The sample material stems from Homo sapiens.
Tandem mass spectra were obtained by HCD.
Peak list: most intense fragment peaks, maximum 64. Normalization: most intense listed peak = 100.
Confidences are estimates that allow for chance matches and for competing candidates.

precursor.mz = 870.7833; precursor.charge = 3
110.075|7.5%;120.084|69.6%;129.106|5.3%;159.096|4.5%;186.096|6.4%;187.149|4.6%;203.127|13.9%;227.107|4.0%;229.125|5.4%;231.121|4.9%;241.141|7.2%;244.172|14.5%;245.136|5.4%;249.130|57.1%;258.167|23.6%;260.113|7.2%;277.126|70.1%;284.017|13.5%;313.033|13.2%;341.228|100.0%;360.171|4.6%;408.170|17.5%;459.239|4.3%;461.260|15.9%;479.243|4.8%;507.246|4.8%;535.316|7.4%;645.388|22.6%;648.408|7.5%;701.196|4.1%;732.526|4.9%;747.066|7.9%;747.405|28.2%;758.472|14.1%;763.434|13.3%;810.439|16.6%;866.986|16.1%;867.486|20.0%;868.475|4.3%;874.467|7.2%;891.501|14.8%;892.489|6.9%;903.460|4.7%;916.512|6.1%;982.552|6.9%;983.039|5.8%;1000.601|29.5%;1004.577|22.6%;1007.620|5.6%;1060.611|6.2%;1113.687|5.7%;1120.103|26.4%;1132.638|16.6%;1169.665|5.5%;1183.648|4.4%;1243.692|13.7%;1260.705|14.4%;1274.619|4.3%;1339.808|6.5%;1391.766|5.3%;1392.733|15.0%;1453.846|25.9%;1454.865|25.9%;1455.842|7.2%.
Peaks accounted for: nothing assigned
Peptide matches: unidentified
Observed mass: 2609.328 Da